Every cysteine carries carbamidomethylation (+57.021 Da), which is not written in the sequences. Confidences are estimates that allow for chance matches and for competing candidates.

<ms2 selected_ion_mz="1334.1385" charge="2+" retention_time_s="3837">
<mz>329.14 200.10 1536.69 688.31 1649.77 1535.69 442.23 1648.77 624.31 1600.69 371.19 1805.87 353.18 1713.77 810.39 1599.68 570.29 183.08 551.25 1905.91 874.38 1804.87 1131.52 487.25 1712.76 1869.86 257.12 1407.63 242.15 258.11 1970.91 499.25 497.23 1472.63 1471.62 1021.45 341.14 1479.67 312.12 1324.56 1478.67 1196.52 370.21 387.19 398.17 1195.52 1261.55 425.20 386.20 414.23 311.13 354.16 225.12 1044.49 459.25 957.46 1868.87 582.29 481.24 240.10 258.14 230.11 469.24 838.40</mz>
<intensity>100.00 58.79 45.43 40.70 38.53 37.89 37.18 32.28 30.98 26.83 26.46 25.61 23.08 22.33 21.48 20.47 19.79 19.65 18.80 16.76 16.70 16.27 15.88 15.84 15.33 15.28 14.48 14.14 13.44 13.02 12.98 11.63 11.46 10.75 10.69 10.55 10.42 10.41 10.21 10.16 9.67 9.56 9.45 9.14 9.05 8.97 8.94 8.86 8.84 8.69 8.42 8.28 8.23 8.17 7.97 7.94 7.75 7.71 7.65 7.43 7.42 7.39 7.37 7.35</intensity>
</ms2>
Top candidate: AQELQQTGVLGAFESSFWHM(ox)QEK (confident)
Modified residues: oxidation on M20; Error: +7.1 ppm; Share of listed intensity explained: 91%; Backbone bonds with an ion: 14 of 22; From protein: Laminin subunit beta-2 (LAMB2, P55268); Position in protein: 1215-1237; Protein's organism: Homo sapiens; Neutral mass: 2666.262 Da
Peak annotations:
| m/z | ion |
|---|---|
| 183.08 | b2-NH3 |
| 200.10 | b2 |
| 230.11 | internal-QT |
| 240.10 | internal-QE-H2O |
| 242.15 | internal-LQ |
| 257.12 | internal-QQ |
| 258.11 | internal-QE |
| 258.14 | y2-H2O |
| 311.13 | b3-H2O |
| 312.12 | b3-NH3 |
| 329.14 | b3 |
| 353.18 | internal-QEL-H2O |
| 370.21 | internal-LQQ |
| 371.19 | internal-QEL |
| 386.20 | y3-H2O |
| 387.19 | y3-NH3 |
| 414.23 | a4 |
| 425.20 | b4-NH3 |
| 442.23 | b4 |
| 487.25 | y4-CH4SO |
| 499.25 | internal-QELQ |
| 551.25 | y4 |
| 570.29 | b5 |
| 624.31 | y5-CH4SO |
| 688.31 | y5 |
| 810.39 | y6-CH4SO |
| 838.40 | b8-H2O |
| 874.38 | y6 |
| 957.46 | y7-CH4SO |
| 1021.45 | y7 |
| 1044.49 | y8-CH4SO |
| 1131.52 | y9-CH4SO |
| 1195.52 | y9 |
| 1196.52 | y9 isotope |
| 1324.56 | y10 |
| 1407.63 | y11-CH4SO |
| 1471.62 | y11 |
| 1472.63 | y11 isotope |
| 1478.67 | y12-CH4SO |
| 1479.67 | y12-CH4SO isotope |
| 1535.69 | y13-CH4SO |
| 1536.69 | y13-CH4SO isotope |
| 1599.68 | y13 |
| 1600.69 | y13 isotope |
| 1648.77 | y14-CH4SO |
| 1649.77 | y14-CH4SO isotope |
| 1712.76 | y14 |
| 1713.77 | y14 isotope |
| 1804.87 | y16-CH4SO |
| 1805.87 | y16-CH4SO isotope |
| 1868.87 | y16 |
| 1869.86 | y16 isotope |
| 1905.91 | y17-CH4SO |

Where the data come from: The sample analysed here came from Homo sapiens. Protease: trypsin. Fragmentation by HCD.